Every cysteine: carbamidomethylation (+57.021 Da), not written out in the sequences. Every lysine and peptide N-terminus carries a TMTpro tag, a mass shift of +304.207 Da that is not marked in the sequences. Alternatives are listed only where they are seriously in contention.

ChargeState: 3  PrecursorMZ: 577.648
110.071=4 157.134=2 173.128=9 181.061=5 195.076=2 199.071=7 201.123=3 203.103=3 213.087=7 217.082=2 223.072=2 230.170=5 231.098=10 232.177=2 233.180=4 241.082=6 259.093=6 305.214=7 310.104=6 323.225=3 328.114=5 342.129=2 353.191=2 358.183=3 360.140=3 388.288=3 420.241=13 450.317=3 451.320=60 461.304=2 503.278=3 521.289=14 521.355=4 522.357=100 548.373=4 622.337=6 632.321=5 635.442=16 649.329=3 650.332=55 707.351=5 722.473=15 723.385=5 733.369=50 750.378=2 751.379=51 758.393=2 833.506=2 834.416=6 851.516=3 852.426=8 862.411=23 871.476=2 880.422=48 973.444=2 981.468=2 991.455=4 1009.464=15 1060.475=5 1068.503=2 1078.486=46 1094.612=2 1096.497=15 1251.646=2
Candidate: N[+0.9840]TETEESLAK
Confidence in the match: 99%
Calculated monoisotopic mass: 1729.9231 Da | Share of listed intensity explained: 87% | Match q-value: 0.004 | Protein match: Guanylate kinase (Guk1, A6HEY0) | Residues whose order the peaks leave open: none
Peak assignments: 451.320 (y1) | 522.357 (y2) | 635.442 (y3) | 722.473 (y4) | 851.516 (y5) | 420.241 (b1) | 521.289 (b2) | 650.332 (b3) | 751.379 (b4) | 880.422 (b5) | 1009.464 (b6) | 1096.497 (b7) | 833.506 (y5-H2O) | 503.278 (b2-H2O) | 632.321 (b3-H2O) | 733.369 (b4-H2O) | 862.411 (b5-H2O) | 991.455 (b6-H2O) | 1078.486 (b7-H2O) | 622.337 (a3) | 723.385 (a4) | 852.426 (a5) | 981.468 (a6) | 1068.503 (a7) | 173.128 (SL-CO internal) | 199.071 (ES-H2O internal) | 201.123 (SL internal) | 203.103 (TE-CO internal) | 213.087 (TE-H2O internal) | 217.082 (ES internal) | 231.098 (TE internal) | 241.082 (EE-H2O internal) | 259.093 (EE internal) | 342.129 (ETE-H2O internal) | 360.140 (ETE internal) | 305.214 (intact tag)

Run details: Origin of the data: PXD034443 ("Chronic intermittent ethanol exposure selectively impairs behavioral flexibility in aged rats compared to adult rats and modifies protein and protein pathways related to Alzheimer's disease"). The sample comes from Rattus norvegicus. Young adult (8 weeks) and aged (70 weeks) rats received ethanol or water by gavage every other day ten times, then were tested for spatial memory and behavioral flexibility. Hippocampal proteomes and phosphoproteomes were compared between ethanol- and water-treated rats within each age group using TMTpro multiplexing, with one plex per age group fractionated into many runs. Sample conditions: material: hippocampus; time: aged (70 weeks old at start); tmt mix: ethanol gavage and water gavage rats; fraction: 9. The proteins underwent trypsin digestion. Instrument = Q Exactive HF.